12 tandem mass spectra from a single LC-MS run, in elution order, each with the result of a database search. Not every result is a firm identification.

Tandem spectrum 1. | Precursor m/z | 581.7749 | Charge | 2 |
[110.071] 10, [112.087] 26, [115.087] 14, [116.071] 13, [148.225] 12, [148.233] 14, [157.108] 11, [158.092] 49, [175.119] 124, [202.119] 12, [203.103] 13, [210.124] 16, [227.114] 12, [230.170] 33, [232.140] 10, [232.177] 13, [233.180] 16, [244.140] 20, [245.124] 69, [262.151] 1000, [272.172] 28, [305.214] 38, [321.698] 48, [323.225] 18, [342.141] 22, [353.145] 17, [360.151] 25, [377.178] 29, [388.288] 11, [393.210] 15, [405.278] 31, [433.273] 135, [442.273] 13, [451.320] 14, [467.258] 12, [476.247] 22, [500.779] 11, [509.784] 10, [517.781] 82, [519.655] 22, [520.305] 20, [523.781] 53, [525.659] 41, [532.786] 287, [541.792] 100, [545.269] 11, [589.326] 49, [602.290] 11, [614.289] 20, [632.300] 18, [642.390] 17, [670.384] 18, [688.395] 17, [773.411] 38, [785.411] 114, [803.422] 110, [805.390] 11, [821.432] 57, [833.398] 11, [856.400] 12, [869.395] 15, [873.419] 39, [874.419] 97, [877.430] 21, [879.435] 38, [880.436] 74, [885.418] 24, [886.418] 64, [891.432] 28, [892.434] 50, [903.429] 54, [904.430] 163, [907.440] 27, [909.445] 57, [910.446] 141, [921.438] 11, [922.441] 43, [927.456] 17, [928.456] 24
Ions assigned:
* 112.087 = immonium R-NH3
* 157.108 = y1-H2O
* 158.092 = y1-NH3
* 175.119 = y1
* 244.140 = y2-H2O
* 245.124 = y2-NH3
* 262.151 = y2
* 305.214 = cleaved tag
* 360.151 = y3-NH3
* 377.178 = y3
* 405.278 = a1
* 433.273 = b1
* 476.247 = y4
* 520.305 = b2
* 532.786 = p-H3PO4^2
* 545.269 = y5-H3PO4
* 589.326 = b3-H3PO4
* 632.300 = y6-H3PO4
* 688.395 = b4-H3PO4
* 803.422 = b5-H3PO4
Top hit: [TMTpro]-QSS[Phospho]VDSR, probability 98%
Formula: C37[13C]7H77N12[15N]2O20P | Backbone bonds with an ion: 6 of 6 | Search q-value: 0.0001 | Protein's organism: Homo sapiens

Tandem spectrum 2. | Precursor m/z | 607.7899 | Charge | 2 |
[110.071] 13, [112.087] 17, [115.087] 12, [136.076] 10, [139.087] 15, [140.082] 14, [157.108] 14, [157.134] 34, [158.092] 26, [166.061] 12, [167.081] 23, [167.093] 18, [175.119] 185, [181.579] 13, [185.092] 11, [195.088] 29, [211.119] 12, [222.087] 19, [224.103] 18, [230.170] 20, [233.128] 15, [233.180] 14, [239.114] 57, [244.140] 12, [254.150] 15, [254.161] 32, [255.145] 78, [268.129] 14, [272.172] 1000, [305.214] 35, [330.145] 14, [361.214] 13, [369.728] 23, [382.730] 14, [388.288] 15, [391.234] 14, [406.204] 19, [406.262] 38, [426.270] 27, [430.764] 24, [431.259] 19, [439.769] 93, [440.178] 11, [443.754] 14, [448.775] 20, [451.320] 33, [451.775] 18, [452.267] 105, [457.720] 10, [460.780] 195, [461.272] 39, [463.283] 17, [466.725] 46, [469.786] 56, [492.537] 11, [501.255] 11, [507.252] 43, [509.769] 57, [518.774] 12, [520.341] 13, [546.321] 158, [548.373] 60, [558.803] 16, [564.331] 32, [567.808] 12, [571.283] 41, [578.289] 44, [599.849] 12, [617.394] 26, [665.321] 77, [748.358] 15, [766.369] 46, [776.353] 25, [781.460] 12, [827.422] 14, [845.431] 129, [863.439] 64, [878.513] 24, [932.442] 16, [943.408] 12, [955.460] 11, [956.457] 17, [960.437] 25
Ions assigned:
* 112.087 = immonium R-NH3
* 157.108 = y1-H2O
* 158.092 = y1-NH3
* 167.081 = int PS-H2O
* 175.119 = y1
* 185.092 = int PS
* 254.161 = y2-H2O
* 255.145 = y2-NH3
* 272.172 = y2
* 305.214 = cleaved tag
* 406.262 = b1
* 463.283 = b2
* 546.321 = b3-H3PO4
* 558.803 = p-H3PO4^2
* 571.283 = y5
* 845.431 = b6-H3PO4
* 943.408 = b6
Top hit: [TMTpro]-TGT[Phospho]PSDPR, probability 95%
Formula: C41[13C]7H81N12[15N]2O20P | Backbone bonds with an ion: 5 of 7 | Protein's organism: Homo sapiens

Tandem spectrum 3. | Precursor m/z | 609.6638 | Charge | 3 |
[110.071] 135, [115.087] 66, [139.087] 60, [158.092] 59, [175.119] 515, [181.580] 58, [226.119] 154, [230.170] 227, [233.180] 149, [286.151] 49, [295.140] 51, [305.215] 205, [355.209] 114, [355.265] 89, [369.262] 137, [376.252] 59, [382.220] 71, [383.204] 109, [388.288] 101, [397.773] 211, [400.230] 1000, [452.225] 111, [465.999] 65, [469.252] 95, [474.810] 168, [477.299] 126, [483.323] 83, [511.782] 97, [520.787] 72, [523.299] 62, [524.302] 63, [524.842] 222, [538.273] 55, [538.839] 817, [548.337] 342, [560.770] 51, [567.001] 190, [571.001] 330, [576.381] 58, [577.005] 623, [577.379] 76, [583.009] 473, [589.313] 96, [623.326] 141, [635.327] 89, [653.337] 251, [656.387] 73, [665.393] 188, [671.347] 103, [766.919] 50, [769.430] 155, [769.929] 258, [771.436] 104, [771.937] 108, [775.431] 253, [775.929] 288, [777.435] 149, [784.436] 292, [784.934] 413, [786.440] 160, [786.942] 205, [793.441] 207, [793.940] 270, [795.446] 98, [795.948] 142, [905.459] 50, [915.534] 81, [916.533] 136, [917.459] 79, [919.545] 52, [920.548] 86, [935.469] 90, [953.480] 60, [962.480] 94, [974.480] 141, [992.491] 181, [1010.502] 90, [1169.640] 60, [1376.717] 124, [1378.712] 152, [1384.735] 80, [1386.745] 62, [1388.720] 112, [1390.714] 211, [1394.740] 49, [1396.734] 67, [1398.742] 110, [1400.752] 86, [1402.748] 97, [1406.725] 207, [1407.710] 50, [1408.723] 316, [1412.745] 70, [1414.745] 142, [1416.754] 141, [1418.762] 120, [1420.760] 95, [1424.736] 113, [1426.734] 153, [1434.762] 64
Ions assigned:
* 158.092 = y1-NH3
* 175.119 = y1
* 286.151 = y2-NH3
* 305.215 = cleaved tag
* 369.262 = b1^2
* 382.220 = y3-H2O
* 383.204 = y3-NH3
* 397.773 = b2^2
* 400.230 = y3
* 469.252 = y4-H3PO4
* 474.810 = b4^2
* 538.839 = b5^2
* 577.005 = p-H3PO4^3
* 653.337 = y6-H3PO4
* 665.393 = b8-H3PO4^2
* 935.469 = y9-H3PO4
* 992.491 = y10-H3PO4
Top hit: [TMTpro]-K[TMTpro]GPGQPSS[Phospho]PQR, probability 95%
Formula: C63[13C]14H130N19[15N]4O25P | Backbone bonds with an ion: 6 of 10 | Protein's organism: Homo sapiens

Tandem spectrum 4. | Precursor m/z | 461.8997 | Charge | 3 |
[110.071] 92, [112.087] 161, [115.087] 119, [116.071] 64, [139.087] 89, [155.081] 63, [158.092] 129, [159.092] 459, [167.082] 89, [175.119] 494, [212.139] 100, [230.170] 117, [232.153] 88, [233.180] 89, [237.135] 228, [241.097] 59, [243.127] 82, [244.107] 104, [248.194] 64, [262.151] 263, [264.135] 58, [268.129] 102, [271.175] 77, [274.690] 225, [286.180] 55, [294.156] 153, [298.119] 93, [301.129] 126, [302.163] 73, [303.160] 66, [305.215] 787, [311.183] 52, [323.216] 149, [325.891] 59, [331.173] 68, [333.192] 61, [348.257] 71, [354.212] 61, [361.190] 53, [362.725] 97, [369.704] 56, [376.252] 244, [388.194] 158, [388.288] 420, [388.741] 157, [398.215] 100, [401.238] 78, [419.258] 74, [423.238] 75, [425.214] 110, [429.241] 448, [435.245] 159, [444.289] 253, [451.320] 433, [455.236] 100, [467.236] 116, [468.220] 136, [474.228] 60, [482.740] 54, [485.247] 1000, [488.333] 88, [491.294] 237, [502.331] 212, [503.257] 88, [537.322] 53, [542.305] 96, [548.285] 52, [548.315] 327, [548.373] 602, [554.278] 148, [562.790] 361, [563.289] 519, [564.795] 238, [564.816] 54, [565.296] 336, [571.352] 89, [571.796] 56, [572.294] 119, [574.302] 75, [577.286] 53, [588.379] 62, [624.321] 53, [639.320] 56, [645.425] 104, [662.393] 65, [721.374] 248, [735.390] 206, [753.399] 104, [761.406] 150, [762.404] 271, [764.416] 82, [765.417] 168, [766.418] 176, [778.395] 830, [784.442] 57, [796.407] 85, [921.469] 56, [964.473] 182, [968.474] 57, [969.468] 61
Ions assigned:
* 112.087 = immonium R-NH3
* 158.092 = y1-NH3
* 159.092 = immonium W
* 175.119 = y1
* 243.127 = y5-H3PO4^2
* 262.151 = y2
* 305.215 = cleaved tag
* 311.183 = int GPR
* 331.173 = y3-H3PO4
* 369.704 = y7-H3PO4^2
* 388.194 = y4-H3PO4
* 398.215 = y8-H3PO4^2
* 401.238 = b4^2
* 429.241 = p-H3PO4^3
* 485.247 = y5-H3PO4
* 491.294 = b1
* 548.315 = b2
* 784.442 = b4-NH3
Top hit: [TMTpro]-WGPRPGS[Phospho]SR, probability 80%; or [TMTpro]-WGPRPGSS[Phospho]R, probability 20%
Too few site-determining ions to place the modification firmly.
Protein's organism: Homo sapiens

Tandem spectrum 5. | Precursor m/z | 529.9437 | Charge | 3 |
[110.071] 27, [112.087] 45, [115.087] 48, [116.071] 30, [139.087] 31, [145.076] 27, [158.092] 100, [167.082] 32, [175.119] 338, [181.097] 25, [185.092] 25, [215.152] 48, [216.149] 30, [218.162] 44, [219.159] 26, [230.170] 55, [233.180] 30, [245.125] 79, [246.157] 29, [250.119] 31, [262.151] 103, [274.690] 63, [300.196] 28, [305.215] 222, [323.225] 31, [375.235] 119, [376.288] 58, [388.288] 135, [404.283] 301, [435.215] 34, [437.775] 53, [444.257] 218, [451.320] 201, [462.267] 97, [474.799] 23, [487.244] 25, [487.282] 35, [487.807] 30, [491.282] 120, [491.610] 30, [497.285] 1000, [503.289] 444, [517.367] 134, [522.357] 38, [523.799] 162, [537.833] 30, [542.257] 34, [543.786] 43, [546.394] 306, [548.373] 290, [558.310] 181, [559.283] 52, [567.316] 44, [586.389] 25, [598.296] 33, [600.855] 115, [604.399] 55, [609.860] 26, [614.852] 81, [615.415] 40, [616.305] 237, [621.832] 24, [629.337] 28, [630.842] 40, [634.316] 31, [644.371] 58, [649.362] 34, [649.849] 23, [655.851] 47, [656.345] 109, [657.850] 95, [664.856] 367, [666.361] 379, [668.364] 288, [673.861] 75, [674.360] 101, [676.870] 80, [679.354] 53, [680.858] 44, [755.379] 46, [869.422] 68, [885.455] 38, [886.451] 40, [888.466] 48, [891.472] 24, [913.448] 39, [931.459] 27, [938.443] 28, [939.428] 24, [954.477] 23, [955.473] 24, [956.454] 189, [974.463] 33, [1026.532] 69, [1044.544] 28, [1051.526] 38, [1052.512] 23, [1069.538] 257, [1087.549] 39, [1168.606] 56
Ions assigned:
* 112.087 = immonium R-NH3
* 158.092 = y1-NH3
* 175.119 = y1
* 245.125 = y2-NH3
* 262.151 = y2
* 305.215 = cleaved tag
* 375.235 = y3
* 376.288 = a1
* 404.283 = b1
* 437.775 = b5^2
* 444.257 = y4-H3PO4
* 487.244 = y9-H3PO4^2
* 497.285 = p-H3PO4^3
* 517.367 = b2
* 523.799 = b7^2
* 543.786 = y10-H3PO4^2
* 558.310 = b8-H3PO4^2
* 559.283 = y5-H3PO4
* 586.389 = b3-H2O
* 598.296 = b8-H2O^2
* 604.399 = b3
* 614.852 = b9-H3PO4^2
* 616.305 = y6-H3PO4
* 886.451 = y8-H3PO4
Top hit: [TMTpro]-VLSNRGDS[Phospho]LSR, probability 99%
Formula: C56[13C]7H112N19[15N]2O24P | Backbone bonds with an ion: 8 of 10 | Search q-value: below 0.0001 | Protein's organism: Homo sapiens

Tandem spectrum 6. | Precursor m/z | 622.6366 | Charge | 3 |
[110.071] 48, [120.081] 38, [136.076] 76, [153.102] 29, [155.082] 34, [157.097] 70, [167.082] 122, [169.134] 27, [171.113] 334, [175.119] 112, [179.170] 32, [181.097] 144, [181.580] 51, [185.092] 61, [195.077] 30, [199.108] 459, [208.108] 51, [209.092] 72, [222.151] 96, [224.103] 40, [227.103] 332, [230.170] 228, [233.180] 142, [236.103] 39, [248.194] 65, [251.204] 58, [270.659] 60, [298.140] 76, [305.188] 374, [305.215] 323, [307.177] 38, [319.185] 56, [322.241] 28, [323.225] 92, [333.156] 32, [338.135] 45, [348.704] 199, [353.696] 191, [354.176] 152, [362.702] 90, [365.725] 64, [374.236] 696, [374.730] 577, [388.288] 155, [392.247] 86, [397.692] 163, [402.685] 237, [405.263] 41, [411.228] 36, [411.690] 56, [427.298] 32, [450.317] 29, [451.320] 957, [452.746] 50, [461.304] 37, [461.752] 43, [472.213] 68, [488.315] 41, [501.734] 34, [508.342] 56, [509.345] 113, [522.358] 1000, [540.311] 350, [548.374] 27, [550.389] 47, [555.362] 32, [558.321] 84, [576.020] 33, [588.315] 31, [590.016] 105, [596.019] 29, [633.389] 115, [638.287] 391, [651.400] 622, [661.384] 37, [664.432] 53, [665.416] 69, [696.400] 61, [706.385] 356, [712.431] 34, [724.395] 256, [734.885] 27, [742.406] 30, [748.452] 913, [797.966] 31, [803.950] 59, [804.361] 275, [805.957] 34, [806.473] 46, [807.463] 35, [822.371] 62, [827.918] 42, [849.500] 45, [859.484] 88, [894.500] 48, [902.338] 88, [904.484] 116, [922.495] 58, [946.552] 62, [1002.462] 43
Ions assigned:
* 298.140 = int PEA
* 305.215 = cleaved tag
* 365.725 = y4-H2O^2
* 374.730 = y4^2
* 451.320 = y1
* 472.213 = b1
* 522.358 = y2
* 633.389 = y3-H2O
* 638.287 = b3-H3PO4
* 651.400 = y3
* 748.452 = y4
* 822.371 = b5-H3PO4
* 849.500 = y5
* 902.338 = b5-H2O
* 946.552 = y6
Top hit: [TMTpro]-S[Phospho]PS[Phospho]PSPTPEAK[TMTpro], probability 70%; or [TMTpro]-S[Phospho]PSPS[Phospho]PTPEAK[TMTpro], probability 25%
Too few site-determining ions to place the modification firmly.
Protein's organism: Homo sapiens

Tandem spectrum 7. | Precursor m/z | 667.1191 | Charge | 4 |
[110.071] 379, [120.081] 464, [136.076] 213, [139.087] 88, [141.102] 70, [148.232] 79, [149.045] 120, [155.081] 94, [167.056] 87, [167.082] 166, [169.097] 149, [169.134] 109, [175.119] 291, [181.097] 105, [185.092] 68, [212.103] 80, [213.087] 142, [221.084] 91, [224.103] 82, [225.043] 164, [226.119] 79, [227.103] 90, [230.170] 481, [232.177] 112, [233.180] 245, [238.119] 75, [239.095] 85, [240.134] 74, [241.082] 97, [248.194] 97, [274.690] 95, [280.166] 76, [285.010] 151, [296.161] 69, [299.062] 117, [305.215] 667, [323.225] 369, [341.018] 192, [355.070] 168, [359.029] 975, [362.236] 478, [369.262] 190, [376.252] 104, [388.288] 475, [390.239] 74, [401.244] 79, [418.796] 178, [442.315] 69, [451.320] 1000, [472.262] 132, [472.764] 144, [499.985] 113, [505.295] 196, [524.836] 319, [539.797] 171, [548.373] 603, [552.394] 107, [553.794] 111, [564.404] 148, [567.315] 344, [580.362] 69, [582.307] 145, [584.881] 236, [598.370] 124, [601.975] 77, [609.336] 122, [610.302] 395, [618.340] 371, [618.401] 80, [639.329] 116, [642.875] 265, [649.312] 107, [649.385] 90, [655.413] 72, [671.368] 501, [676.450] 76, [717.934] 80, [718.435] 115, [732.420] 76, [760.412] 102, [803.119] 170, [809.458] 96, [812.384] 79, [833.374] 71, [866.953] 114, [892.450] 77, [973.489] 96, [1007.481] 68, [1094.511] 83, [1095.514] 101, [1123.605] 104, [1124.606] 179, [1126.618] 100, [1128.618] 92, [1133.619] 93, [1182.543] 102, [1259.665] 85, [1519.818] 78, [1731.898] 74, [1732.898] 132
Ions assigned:
* 120.081 = immonium F
* 175.119 = y1
* 305.215 = cleaved tag
* 369.262 = b1^2
* 390.239 = y4^2
* 418.796 = b2^2
* 524.836 = b4^2
* 567.315 = y8^2
* 598.370 = b5^2
* 717.934 = b8-H3PO4^2
* 718.435 = b8-H3PO4^2 isotope
* 760.412 = y12-H3PO4^2
* 1133.619 = y8
* 1259.665 = y10-H3PO4
* 1519.818 = y12-H3PO4
* 1731.898 = y14-H3PO4
* 1732.898 = y14-H3PO4 isotope
Top hit: [TMTpro]-K[TMTpro]VPDFLGS[Phospho]PGAEGK[TMTpro]DR, probability 90%
Formula: C97[13C]21H193N24[15N]6O36P | Backbone bonds with an ion: 7 of 15 | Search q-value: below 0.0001 | Protein's organism: Homo sapiens

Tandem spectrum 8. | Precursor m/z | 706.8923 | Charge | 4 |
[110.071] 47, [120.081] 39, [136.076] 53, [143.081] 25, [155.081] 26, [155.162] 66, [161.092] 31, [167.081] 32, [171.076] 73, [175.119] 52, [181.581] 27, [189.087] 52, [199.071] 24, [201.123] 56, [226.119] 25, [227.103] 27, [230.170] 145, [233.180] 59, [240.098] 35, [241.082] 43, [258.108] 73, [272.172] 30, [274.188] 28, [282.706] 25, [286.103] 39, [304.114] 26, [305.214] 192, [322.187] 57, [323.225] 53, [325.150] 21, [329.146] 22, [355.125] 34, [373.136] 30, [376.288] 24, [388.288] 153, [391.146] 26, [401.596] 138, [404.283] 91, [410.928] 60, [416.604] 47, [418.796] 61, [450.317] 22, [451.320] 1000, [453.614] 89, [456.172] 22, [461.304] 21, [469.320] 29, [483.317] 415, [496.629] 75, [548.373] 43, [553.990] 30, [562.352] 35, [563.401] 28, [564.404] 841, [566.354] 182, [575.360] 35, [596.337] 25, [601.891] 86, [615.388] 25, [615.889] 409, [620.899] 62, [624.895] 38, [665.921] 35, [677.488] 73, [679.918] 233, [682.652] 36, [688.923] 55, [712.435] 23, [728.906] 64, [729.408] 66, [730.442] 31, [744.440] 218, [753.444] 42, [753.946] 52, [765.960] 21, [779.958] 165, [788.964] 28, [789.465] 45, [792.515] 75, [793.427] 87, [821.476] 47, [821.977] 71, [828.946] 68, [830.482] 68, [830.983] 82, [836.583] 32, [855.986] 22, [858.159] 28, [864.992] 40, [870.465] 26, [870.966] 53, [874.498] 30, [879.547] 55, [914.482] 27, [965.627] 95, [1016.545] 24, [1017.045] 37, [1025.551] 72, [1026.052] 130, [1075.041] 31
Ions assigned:
* 161.092 = int TS-CO
* 171.076 = int TS-H2O
* 189.087 = int TS
* 227.103 = int EP
* 240.098 = int QE-H2O
* 258.108 = int QE
* 282.706 = y2^2
* 286.103 = int TSD-H2O
* 304.114 = int TSD
* 305.214 = cleaved tag
* 329.146 = int QEA
* 376.288 = a1
* 391.146 = int STSD
* 404.283 = b1
* 418.796 = b2^2
* 451.320 = y1
* 483.317 = b3^2
* 562.352 = int K[TMTpro]E
* 564.404 = y2
* 566.354 = b5-H3PO4^2
* 615.889 = b6-H3PO4^2
* 677.488 = y3
* 679.918 = b7-H3PO4^2
* 728.906 = b7^2
* 729.408 = b7^2 isotope
* 744.440 = b8-H3PO4^2
* 779.958 = b9-H3PO4^2
* 792.515 = y4
* 793.427 = b8^2
* 828.946 = b9^2
* 830.482 = b10-H3PO4^2
* 830.983 = b10-H3PO4^2 isotope
* 836.583 = b2
* 870.465 = b10-H2O^2
* 870.966 = b10-H2O^2 isotope
* 879.547 = y5
* 965.627 = b3
* 1025.551 = b14-H3PO4^2
* 1026.052 = b14-H3PO4^2 isotope
Top hit: [TMTpro]-VK[TMTpro]EPS[Phospho]VQEATSTSDILK[TMTpro], probability 99%
Formula: C102[13C]21H210N23[15N]6O42P | Backbone bonds with an ion: 11 of 16 | Protein's organism: Homo sapiens

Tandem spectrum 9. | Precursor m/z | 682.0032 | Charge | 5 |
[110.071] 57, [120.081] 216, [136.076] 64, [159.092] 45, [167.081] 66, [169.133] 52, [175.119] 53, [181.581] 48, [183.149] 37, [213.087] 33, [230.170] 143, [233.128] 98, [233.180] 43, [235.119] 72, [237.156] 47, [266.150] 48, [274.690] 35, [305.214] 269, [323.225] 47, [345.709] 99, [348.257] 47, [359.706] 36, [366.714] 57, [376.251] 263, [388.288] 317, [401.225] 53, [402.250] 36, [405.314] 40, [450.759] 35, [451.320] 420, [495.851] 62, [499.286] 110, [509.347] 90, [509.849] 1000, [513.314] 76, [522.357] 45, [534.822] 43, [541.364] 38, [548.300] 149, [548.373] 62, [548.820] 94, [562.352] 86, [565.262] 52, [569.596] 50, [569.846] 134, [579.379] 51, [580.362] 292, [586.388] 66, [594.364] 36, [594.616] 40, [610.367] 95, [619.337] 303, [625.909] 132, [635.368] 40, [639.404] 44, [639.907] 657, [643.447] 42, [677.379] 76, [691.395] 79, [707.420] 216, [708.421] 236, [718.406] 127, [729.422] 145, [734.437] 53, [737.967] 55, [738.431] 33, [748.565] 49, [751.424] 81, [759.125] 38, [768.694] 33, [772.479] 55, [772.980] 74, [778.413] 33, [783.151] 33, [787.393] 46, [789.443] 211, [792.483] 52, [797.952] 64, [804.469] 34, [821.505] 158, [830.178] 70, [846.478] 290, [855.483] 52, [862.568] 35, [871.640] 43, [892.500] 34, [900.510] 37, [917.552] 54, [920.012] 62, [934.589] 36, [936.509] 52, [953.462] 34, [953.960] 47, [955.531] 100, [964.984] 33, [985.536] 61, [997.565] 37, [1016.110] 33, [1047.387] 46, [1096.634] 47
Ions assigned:
* 136.076 = immonium Y
* 305.214 = cleaved tag
* 345.709 = y3-H2O^2
* 348.257 = a1
* 376.251 = b1
* 402.250 = y4-H2O^2
* 451.320 = y1
* 509.849 = b4^2
* 562.352 = y2-H2O
* 580.362 = y2
* 586.388 = b3
* 635.368 = int SDK[TMTpro]
* 639.907 = b6^2
* 643.447 = int PLK[TMTpro]
* 691.395 = y3-NH3
* 708.421 = y3
* 734.437 = int SDK[TMTpro]V
* 737.967 = b8^2
* 772.479 = b9-H3PO4^2
* 772.980 = b9-H3PO4^2 isotope
* 821.505 = y4
* 934.589 = y5
Top hit: [TMTpro]-APLK[TMTpro]PYPVS[Phospho]PSDK[TMTpro]VLIQEK[TMTpro], probability 95%
Formula: C130[13C]28H262N27[15N]8O43P | Backbone bonds with an ion: 10 of 18 | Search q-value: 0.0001 | Protein's organism: Homo sapiens

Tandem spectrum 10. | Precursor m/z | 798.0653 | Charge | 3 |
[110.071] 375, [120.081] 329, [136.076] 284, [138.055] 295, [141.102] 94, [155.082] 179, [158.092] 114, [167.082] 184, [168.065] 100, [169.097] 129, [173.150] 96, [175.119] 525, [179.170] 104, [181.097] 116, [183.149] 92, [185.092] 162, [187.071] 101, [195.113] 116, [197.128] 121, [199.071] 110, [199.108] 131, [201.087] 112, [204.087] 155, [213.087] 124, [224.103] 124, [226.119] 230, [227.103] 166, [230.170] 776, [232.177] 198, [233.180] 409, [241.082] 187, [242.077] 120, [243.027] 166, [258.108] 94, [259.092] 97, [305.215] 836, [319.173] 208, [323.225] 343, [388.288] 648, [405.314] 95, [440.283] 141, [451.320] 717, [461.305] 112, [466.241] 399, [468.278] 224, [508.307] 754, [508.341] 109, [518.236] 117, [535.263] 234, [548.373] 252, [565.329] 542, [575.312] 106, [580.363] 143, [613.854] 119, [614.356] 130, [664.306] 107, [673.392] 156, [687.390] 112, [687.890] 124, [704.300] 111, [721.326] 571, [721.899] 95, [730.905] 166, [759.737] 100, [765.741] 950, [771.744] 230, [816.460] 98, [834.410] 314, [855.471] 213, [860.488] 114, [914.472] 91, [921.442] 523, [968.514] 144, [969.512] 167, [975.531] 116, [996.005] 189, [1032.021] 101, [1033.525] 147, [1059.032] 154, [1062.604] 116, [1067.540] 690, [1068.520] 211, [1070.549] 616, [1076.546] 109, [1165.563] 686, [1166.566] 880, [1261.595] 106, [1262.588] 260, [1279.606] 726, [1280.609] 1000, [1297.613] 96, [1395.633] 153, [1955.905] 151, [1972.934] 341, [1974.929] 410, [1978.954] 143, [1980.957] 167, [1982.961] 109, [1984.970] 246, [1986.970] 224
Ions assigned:
* 120.081 = immonium F
* 136.076 = immonium Y
* 158.092 = y1-NH3
* 175.119 = y1
* 305.215 = cleaved tag
* 319.173 = y3
* 440.283 = a1
* 466.241 = y4
* 468.278 = b1
* 508.307 = b3^2
* 535.263 = y5-H3PO4
* 565.329 = b4^2
* 613.854 = b5^2
* 614.356 = b5^2 isotope
* 664.306 = y6-H3PO4
* 687.390 = b6^2
* 687.890 = b6^2 isotope
* 721.326 = y7-H3PO4
* 721.899 = b7-H2O^2
* 730.905 = b7^2
* 834.410 = y8-H3PO4
* 921.442 = y9-H3PO4
* 1068.520 = y10-H3PO4
* 1165.563 = y11-H3PO4
* 1166.566 = y11-H3PO4 isotope
* 1279.606 = y12-H3PO4
* 1280.609 = y12-H3PO4 isotope
Top hit: [TMTpro]-YK[TMTpro]DNPFSLGES[Phospho]FGSR, probability 99%
Formula: C92[13C]14H161N22[15N]4O34P | Backbone bonds with an ion: 9 of 14 | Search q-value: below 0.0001 | Protein's organism: Homo sapiens

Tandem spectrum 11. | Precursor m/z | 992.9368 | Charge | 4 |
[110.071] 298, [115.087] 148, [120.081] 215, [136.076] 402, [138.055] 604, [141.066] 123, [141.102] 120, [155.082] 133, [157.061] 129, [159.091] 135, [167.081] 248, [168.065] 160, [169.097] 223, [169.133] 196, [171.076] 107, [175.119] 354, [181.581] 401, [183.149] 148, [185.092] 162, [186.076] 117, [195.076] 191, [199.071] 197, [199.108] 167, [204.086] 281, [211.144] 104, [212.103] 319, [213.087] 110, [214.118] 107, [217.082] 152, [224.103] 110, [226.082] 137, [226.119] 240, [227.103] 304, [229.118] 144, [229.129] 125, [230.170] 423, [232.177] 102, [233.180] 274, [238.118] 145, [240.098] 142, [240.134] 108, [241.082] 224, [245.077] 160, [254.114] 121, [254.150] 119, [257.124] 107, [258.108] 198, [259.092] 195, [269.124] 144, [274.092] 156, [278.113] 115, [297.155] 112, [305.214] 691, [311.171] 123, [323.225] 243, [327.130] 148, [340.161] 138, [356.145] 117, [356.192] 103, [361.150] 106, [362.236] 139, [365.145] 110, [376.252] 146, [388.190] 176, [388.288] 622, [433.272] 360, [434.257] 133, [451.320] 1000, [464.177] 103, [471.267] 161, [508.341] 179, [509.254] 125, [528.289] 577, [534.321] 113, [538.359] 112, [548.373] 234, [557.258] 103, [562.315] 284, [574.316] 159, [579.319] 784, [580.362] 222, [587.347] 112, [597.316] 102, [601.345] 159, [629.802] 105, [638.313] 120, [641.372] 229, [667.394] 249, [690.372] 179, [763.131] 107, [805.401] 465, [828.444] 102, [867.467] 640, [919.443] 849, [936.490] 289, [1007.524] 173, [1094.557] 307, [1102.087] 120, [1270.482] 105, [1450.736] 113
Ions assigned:
* 136.076 = immonium Y
* 159.091 = immonium W
* 175.119 = y1
* 226.119 = int GPA
* 297.155 = int PAQ
* 305.214 = cleaved tag
* 327.130 = int DNP
* 340.161 = int PNQ
* 362.236 = b1
* 433.272 = b2
* 464.177 = int GENY
* 471.267 = y4
* 528.289 = y5
* 534.321 = a3
* 562.315 = b3
* 641.372 = y6
* 690.372 = b4
* 805.401 = b5
* 867.467 = y8
* 919.443 = b6
* 936.490 = y9-H3PO4
* 1007.524 = y10-H3PO4
* 1094.557 = y11-H3PO4
Top hit: [TMTpro]-GAEQDNPNQYSWGENYAGSSGLM[Oxidation]SAS[Phospho]PELGPAQR, probability 90%
Formula: C158[13C]7H248N45[15N]2O63PS | Backbone bonds with an ion: 11 of 33 | Protein's organism: Homo sapiens

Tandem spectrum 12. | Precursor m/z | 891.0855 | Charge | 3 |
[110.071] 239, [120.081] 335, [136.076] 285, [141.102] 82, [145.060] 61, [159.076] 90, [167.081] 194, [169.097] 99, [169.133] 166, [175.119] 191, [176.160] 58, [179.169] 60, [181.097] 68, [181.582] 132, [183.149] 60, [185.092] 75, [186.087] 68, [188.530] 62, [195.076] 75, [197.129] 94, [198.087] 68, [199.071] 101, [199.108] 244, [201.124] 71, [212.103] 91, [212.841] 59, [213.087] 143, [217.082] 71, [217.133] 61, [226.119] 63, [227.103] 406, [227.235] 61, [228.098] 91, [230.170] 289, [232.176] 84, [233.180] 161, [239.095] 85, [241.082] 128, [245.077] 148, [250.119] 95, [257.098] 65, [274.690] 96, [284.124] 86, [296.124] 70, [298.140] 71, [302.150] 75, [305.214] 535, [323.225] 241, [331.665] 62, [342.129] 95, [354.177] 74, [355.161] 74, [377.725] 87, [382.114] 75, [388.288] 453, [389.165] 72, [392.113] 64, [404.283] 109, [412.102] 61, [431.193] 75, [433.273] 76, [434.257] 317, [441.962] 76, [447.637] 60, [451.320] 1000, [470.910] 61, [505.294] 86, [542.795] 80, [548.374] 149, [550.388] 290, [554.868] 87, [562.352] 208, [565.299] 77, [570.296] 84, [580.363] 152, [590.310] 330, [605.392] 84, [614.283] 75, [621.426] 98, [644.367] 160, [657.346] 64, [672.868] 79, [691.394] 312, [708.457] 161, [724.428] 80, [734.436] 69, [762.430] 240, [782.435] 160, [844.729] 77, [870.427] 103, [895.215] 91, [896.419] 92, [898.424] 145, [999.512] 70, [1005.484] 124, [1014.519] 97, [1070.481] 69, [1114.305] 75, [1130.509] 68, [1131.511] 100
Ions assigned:
* 120.081 = immonium F
* 136.076 = immonium Y
* 305.214 = cleaved tag
* 434.257 = b1
* 451.320 = y1
* 550.388 = y2
* 590.310 = b3-H3PO4
* 621.426 = y3
* 708.457 = y4
* 870.427 = a5
* 898.424 = b5
* 1130.509 = b7-H3PO4
Top hit: [TMTpro]-ESS[Phospho]PLYS[Phospho]PTFSDSTSAVK[TMTpro], probability 65%; or [TMTpro]-ES[Phospho]SPLYS[Phospho]PTFSDSTSAVK[TMTpro], probability 10%; or [TMTpro]-ESS[Phospho]PLY[Phospho]SPTFSDSTSAVK[TMTpro], probability 10%; or something unlisted, probability 15%
Too few site-determining ions to place the modification firmly.
Protein's organism: Homo sapiens

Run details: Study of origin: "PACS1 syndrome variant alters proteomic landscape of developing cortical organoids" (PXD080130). Material from Homo sapiens was analysed. The sample: material: cortical organoids. Enzyme used for proteolysis: trypsin. Acquisition: HCD on Orbitrap Fusion Lumos.